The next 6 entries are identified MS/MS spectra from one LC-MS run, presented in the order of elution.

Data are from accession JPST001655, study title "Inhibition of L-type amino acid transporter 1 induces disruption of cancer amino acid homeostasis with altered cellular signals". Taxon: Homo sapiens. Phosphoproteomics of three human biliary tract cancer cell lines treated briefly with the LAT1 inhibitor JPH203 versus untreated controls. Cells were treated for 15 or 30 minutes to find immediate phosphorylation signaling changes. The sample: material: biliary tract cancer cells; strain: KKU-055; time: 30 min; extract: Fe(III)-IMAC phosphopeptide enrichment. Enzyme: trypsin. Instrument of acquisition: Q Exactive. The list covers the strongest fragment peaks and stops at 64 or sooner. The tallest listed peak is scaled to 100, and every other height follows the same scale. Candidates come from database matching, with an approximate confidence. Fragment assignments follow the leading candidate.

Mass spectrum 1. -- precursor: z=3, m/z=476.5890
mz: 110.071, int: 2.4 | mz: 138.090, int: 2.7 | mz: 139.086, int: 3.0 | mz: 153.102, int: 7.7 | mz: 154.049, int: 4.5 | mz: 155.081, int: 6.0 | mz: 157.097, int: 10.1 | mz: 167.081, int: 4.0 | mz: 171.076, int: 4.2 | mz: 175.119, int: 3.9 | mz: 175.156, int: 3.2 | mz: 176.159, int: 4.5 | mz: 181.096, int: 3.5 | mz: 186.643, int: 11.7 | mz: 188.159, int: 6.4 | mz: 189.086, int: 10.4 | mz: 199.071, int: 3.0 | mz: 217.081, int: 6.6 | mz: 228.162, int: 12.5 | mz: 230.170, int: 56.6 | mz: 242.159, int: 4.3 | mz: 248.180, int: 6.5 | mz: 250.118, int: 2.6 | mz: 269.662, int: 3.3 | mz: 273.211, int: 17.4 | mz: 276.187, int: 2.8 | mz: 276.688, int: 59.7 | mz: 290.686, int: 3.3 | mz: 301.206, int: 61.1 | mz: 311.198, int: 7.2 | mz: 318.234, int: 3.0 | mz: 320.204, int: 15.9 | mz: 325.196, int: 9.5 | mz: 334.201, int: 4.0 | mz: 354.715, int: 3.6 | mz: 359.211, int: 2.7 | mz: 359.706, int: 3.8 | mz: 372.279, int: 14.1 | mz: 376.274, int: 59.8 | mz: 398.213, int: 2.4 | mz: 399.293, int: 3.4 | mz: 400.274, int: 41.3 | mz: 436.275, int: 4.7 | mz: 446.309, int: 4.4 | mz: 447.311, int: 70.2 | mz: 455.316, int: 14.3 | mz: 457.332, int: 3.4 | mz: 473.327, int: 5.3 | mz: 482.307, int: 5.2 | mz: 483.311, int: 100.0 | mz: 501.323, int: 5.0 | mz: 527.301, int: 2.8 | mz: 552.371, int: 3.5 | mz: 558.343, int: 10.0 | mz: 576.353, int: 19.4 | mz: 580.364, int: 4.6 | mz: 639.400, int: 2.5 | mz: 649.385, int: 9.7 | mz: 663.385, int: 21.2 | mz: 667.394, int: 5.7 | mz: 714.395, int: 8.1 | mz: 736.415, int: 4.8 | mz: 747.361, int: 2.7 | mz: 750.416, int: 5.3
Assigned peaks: 376.27 = y(1) +K[TMT6plex], 447.31 = y(2) +A, 576.35 = y(3) +E, 663.39 = y(4) +S, 750.42 = y(5) +S, 301.21 = b(1) +[TMT6plex]-A, 400.27 = b(2) +V, 558.34 = y(3)-H2O, 483.31 = b(3)-H3PO4, 580.36 = b(4)-H3PO4, 667.39 = b(5)-H3PO4, 747.36 = b(5)-H2O, 273.21 = a(1), 372.28 = a(2), 189.09 = internal SE-CO, 199.07 = internal SE-H2O, 217.08 = internal SE, 230.17 = whole tag
Peptide matches:
- [TMT6plex]-AVT[Phospho]PSSEAK[TMT6plex] (99%)
Precursor error: -1.6 ppm

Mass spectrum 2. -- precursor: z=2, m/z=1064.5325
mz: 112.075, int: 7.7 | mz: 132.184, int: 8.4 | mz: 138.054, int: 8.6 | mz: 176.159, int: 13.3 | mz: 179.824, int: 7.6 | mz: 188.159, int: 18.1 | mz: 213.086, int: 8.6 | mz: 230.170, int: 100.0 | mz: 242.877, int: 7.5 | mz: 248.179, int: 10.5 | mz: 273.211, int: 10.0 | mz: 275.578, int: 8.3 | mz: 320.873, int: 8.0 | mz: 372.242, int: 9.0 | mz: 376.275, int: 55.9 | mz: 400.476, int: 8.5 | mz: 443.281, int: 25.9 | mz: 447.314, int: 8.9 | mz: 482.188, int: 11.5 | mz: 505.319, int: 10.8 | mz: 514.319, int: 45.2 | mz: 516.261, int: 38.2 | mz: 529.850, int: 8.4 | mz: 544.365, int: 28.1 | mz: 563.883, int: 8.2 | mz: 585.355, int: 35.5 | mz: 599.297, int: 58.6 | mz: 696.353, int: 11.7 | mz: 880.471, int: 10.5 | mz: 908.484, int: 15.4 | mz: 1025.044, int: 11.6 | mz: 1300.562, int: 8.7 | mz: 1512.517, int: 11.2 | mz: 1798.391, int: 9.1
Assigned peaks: 376.28 = y(1) +K[TMT6plex], 505.32 = y(2) +E, 908.48 = y(6), 516.26 = b(3) +[TMT6plex]-GND, 599.30 = b(4)-H3PO4, 696.35 = b(5)-H3PO4, 880.47 = b(7)-H3PO4, 230.17 = whole tag
Peptide matches:
- [TMT6plex]-GNDT[Phospho]PLALESTNTEK[TMT6plex] (99%)
Precursor error: +0.1 ppm

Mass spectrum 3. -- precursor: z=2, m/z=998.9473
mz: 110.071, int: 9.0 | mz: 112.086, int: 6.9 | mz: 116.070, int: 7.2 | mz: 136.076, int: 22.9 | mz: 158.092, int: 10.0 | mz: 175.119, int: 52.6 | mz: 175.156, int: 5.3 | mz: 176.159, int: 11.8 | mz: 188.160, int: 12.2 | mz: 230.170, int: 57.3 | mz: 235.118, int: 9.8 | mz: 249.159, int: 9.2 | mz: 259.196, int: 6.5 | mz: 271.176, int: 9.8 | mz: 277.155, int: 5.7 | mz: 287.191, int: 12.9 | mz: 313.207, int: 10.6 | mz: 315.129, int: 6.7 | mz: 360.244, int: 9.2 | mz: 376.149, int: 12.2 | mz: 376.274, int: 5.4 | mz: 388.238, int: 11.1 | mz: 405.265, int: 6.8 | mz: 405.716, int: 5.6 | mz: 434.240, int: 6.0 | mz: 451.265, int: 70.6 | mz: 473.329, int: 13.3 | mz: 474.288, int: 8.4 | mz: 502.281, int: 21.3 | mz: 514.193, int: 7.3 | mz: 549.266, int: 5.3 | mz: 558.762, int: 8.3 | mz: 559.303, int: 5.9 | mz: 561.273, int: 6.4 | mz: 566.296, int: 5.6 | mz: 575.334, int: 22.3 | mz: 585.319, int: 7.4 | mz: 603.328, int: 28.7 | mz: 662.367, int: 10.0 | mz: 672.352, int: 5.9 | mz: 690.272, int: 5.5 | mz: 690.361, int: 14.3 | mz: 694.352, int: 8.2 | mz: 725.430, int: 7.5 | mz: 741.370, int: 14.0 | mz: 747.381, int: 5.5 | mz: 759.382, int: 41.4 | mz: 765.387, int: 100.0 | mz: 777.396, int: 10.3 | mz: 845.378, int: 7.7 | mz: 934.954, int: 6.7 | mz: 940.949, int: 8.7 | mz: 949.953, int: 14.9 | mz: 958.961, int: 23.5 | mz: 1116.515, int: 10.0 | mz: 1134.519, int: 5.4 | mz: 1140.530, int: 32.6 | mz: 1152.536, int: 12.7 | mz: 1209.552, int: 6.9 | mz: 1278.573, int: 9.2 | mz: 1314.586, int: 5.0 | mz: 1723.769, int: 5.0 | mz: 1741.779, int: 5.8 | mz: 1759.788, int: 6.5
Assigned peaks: 175.12 = y(1) +R, 451.27 = y(3) +YL, 566.30 = y(4) +D, 694.35 = y(6) +GA, 765.39 = y(7) +A, 1140.53 = y(10) +PYD, 287.19 = b(1) +[TMT6plex]-G, 388.24 = b(2) +T, 502.28 = b(3) +N, 603.33 = b(4) +T, 690.36 = b(5) +S, 158.09 = y(1)-NH3, 271.18 = y(2)-NH3, 434.24 = y(3)-NH3, 549.27 = y(4)-NH3, 747.38 = y(7)-H2O, 1209.55 = y(11)-H3PO4, 585.32 = b(4)-H2O, 672.35 = b(5)-H2O, 759.38 = b(6)-H3PO4, 1134.52 = b(9)-H3PO4, 259.20 = a(1), 360.24 = a(2), 474.29 = a(3), 575.33 = a(4), 662.37 = a(5), 949.95 = precursor-H3PO4^2, 249.16 = internal YL-CO, 277.16 = internal YL, 315.13 = internal DAGA, 376.15 = internal PYD, 112.09 = imm R-NH3, 136.08 = imm Y, 230.17 = whole tag
Peptide matches:
- [TMT6plex]-GTNTSS[Phospho]PYDAGADYLR (99%)
Precursor error: +1.1 ppm

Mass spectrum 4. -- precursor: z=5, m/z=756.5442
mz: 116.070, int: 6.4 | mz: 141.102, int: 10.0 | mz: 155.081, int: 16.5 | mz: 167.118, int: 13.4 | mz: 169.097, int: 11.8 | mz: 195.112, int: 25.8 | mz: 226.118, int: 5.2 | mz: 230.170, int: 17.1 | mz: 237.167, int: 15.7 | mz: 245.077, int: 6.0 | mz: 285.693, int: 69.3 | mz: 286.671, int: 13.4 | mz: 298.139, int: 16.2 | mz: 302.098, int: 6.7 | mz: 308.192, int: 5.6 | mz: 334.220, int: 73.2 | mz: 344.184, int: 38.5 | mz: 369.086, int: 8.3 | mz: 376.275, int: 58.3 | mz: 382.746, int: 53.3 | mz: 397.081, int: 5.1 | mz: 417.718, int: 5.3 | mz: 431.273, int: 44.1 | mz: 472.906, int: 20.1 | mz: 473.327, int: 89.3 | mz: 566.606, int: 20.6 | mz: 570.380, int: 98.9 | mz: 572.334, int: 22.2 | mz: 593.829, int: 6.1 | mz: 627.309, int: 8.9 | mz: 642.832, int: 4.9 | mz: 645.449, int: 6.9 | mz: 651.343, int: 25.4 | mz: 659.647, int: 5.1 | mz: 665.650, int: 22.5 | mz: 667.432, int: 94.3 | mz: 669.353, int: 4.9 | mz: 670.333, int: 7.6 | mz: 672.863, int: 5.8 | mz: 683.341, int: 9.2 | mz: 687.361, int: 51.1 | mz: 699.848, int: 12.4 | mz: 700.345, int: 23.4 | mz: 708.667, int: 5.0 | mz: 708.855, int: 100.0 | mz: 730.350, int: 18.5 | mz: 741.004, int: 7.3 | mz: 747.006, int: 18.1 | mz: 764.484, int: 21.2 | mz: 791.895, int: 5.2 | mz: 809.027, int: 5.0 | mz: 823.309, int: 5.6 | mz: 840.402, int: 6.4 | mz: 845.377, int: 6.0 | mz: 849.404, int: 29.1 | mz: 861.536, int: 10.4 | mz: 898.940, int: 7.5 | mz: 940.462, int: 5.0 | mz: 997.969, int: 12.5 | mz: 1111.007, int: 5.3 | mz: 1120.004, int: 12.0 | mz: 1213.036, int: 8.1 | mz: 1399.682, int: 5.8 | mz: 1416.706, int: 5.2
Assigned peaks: 376.28 = y(1) +K[TMT6plex], 473.33 = y(2) +P, 237.17 = y(2)^2, 570.38 = y(3) +P, 285.69 = y(3)^2, 667.43 = y(4) +P, 334.22 = y(4)^2, 764.48 = y(5) +P, 382.75 = y(5)^2, 861.54 = y(6) +P, 431.27 = y(6)^2, 572.33 = b(3) +[TMT6plex]-RAD, 286.67 = b(3)^2, 687.36 = b(4) +D, 344.18 = b(4)^2, 417.72 = b(5)^2 +F, 593.83 = b(8)^2 +PVR, 651.34 = b(9)^2 +D, 1416.71 = b(10) +D, 708.86 = b(10)^2, 472.91 = b(10)^3, 669.35 = b(4)-H2O, 670.33 = b(4)-NH3, 642.83 = b(9)-NH3^2, 1399.68 = b(10)-NH3, 699.85 = b(10)-H2O^2, 700.35 = b(10)-NH3^2, 791.90 = b(12)-H3PO4^2, 849.40 = b(13)-H3PO4^2, 898.94 = b(14)-H3PO4^2, 141.10 = internal PA-CO, 155.08 = internal GP, 167.12 = internal PP-CO, 169.10 = internal PA, 195.11 = internal PP, 226.12 = internal GPA, 245.08 = internal DE, 298.14 = internal PAE, 302.10 = internal ADD, 230.17 = whole tag
Peptide matches:
- [TMT6plex]-RADDFPVRDDPS[Phospho]DVT[Phospho]DEDEGPAEPPPPPK[TMT6plex] (99%)
Precursor error: -0.2 ppm

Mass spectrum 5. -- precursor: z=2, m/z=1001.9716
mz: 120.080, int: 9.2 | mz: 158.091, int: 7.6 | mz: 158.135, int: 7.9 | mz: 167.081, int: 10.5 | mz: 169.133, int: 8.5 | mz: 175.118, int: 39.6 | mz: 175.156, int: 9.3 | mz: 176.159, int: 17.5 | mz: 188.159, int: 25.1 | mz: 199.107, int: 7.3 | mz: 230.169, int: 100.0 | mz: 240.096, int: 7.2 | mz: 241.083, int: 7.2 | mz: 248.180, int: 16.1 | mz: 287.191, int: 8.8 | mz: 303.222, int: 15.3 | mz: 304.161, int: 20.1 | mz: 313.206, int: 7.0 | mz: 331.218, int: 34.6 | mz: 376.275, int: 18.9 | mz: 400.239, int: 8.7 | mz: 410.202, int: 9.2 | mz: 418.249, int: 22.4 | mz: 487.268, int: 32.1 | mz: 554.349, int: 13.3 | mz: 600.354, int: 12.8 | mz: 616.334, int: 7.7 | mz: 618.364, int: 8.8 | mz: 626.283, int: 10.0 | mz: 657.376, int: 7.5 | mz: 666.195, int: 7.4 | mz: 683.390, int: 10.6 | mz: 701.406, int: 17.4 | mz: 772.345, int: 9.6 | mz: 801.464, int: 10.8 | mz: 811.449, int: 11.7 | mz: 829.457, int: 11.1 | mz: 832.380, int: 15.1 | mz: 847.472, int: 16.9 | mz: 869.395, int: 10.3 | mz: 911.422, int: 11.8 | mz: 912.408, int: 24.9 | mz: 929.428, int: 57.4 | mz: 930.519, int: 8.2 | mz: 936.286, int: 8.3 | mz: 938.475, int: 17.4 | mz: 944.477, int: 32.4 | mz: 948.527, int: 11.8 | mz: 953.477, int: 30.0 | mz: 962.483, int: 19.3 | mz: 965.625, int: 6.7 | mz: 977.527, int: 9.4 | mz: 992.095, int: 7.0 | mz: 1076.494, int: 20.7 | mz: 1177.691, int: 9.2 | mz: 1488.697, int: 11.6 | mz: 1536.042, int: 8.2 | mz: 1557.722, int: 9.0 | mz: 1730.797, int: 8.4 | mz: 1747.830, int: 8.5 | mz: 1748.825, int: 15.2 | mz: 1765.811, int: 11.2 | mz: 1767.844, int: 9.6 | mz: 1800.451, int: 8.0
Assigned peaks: 175.12 = y(1) +R, 304.16 = y(2) +E, 832.38 = y(7), 929.43 = y(8) +P, 1076.49 = y(9) +F, 331.22 = b(1) +[TMT6plex]-T, 418.25 = b(2) +S, 618.36 = b(4) +SL, 158.09 = y(1)-NH3, 911.42 = y(8)-H2O, 912.41 = y(8)-NH3, 400.24 = b(2)-H2O, 487.27 = b(3)-H2O, 600.35 = b(4)-H2O, 701.41 = b(5)-H3PO4, 829.46 = b(6)-H3PO4, 303.22 = a(1), 410.20 = internal PPSQ, 120.08 = imm F, 230.17 = whole tag
Peptide matches:
- [TMT6plex]-TSSLT[Phospho]QFPPSQSEER (90%)
- [TMT6plex]-TSS[Phospho]LTQFPPSQSEER (10%)
Precursor error: +1.9 ppm

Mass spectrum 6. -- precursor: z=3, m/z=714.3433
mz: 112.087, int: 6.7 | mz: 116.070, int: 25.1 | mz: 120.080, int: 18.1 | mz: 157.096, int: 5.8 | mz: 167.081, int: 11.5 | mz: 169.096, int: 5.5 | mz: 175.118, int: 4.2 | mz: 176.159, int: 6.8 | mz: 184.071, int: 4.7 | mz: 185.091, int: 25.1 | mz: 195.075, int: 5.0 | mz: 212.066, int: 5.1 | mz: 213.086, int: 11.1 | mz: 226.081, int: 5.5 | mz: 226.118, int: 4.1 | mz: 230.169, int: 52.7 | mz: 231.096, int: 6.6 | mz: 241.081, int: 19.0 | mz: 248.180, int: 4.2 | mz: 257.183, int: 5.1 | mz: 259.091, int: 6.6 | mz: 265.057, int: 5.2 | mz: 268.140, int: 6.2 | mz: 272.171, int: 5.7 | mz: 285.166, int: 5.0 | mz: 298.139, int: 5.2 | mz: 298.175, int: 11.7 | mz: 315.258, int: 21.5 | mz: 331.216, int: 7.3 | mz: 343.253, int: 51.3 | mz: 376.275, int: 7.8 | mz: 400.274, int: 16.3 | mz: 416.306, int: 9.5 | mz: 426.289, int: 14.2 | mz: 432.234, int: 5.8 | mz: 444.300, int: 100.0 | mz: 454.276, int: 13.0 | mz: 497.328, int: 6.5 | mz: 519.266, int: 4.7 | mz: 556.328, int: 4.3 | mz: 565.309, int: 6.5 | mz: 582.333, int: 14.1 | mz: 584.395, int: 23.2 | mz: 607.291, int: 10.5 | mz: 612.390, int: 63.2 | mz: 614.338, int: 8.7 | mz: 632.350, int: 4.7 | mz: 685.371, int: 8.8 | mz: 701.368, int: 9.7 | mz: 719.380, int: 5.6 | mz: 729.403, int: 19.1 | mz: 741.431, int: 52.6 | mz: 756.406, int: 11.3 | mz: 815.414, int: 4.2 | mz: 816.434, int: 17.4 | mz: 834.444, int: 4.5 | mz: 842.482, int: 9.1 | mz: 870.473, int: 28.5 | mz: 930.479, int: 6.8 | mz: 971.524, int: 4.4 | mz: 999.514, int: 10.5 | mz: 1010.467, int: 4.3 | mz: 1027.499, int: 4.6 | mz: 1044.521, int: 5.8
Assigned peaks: 116.07 = y(1) +P, 343.25 = b(1) +[TMT6plex]-L, 444.30 = b(2) +T, 612.39 = b(4) +PA, 741.43 = b(5) +E, 870.47 = b(6) +E, 999.51 = b(7) +E, 185.09 = y(2)-H3PO4, 265.06 = y(2)-H2O, 298.18 = y(3)-H3PO4, 454.28 = y(4)-H3PO4, 582.33 = y(5)-H3PO4, 729.40 = y(6)-H3PO4, 816.43 = y(7)-H3PO4, 930.48 = y(8)-H3PO4, 1044.52 = y(9)-H3PO4, 426.29 = b(2)-H2O, 315.26 = a(1), 416.31 = a(2), 584.40 = a(4), 842.48 = a(6), 971.52 = a(7), 169.10 = internal PA, 231.10 = internal EE-CO, 241.08 = internal EE-H2O, 259.09 = internal EE, 285.17 = internal QR, 298.14 = internal PAE, 432.23 = internal FQR, 519.27 = internal SFQR, 112.09 = imm R-NH3, 120.08 = imm F, 230.17 = whole tag
Peptide matches:
- [TMT6plex]-LTPAEEENNSFQRLS[Phospho]P (99%)
Precursor error: +1.9 ppm